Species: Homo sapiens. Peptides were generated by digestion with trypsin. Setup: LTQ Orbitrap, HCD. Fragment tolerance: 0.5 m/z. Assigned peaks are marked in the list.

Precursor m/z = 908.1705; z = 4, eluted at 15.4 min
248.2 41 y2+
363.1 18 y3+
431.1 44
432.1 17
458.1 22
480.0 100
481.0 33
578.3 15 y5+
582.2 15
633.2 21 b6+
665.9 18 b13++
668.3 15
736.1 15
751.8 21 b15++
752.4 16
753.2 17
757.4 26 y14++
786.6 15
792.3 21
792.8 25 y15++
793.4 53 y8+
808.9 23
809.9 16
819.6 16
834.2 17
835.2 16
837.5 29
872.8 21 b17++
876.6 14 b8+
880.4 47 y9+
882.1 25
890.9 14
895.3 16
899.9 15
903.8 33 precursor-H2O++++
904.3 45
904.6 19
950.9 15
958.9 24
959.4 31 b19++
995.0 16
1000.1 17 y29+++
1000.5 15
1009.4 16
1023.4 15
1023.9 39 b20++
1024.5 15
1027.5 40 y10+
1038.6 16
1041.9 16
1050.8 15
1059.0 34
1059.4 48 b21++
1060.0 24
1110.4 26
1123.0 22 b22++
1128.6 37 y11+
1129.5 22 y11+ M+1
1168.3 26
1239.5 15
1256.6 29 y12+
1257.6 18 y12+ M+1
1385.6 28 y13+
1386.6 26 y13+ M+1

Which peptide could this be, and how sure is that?
KSSSKDSRPSQAAGDNQGDEAKEQTFSGGTSQDTK
Confidence: firm

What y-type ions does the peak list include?
y2, y3, y5, y8, y9, y10, y11, y12, y13, y14, y15 and y29.